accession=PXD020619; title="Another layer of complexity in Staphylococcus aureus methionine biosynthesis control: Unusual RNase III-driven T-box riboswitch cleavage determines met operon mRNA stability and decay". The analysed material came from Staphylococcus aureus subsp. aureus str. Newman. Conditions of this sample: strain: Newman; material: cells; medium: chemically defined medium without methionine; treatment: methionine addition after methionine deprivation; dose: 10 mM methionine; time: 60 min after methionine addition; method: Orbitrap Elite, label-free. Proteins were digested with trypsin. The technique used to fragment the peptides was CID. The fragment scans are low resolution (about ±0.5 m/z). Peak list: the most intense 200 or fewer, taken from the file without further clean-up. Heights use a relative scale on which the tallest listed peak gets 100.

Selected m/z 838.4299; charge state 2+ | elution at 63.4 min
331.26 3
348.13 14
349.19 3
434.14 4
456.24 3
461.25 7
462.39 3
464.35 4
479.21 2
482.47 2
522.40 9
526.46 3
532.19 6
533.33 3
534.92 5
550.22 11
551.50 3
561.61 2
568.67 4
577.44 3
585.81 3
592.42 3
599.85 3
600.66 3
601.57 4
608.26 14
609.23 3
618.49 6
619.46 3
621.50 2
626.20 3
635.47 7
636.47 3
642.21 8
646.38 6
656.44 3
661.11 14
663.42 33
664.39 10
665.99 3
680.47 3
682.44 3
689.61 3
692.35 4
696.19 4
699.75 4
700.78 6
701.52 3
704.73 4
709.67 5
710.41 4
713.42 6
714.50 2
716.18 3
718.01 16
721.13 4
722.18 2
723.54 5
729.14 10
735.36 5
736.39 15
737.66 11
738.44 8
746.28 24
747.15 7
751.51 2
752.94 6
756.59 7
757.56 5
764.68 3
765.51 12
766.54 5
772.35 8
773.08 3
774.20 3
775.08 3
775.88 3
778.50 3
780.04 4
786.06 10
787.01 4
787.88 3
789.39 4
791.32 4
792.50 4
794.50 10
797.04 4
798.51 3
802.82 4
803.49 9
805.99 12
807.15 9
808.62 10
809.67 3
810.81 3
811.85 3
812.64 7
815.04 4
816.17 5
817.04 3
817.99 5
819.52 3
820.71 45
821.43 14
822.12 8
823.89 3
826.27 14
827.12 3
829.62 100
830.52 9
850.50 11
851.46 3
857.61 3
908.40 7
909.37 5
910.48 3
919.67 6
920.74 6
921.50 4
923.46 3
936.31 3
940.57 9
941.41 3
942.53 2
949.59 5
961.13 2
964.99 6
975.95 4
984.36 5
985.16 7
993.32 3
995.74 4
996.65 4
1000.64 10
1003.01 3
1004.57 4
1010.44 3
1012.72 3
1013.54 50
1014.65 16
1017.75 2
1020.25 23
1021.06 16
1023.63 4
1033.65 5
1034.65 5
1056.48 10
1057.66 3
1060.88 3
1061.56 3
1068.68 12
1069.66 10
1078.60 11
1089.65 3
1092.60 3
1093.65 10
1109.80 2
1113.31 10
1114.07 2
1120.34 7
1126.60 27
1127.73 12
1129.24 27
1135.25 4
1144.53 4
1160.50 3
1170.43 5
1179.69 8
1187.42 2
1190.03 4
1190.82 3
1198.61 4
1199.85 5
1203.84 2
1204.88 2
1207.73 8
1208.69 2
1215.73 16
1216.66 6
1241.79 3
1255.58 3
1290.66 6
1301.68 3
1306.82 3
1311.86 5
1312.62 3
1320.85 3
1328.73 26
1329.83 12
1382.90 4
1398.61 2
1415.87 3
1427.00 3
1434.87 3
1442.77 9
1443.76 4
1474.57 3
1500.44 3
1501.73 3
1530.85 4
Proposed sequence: ALGNH(cam)IYNQFINSK (fairly high)
PTMs: carbamidomethylation on H5
Molecular formula: C75H114N22O22
Precursor error: -1.5 ppm
Matched intensity: 38%
Measured neutral mass: 1674.845 Da
Residues the ladder does not order: A1-G3
Fragment annotation: 348.13: y_3, 461.25: y_4, 462.39: y_4 isotope, 522.40: a_5, 550.22: b_5, 608.26: y_5, 609.23: y_5 isotope, 646.38: b_6-NH3, 661.11: y_10++, 663.42: b_6, 664.39: b_6 isotope, 718.01: y_11++, 736.39: y_6, 765.51: b_13++, 826.27: b_7, 827.12: b_7 isotope, 829.62: prec-H2O++, 850.50: y_7, 851.46: y_7 isotope, 923.46: b_8-NH3, 940.57: b_8, 941.41: b_8 isotope, 1013.54: y_8, 1014.65: y_8 isotope, 1068.68: b_9, 1069.66: b_9 isotope, 1126.60: y_9, 1127.73: y_9 isotope, 1198.61: b_10-NH3, 1215.73: b_10, 1216.66: b_10 isotope, 1328.73: b_11, 1329.83: b_11 isotope, 1442.77: b_12, 1443.76: b_12 isotope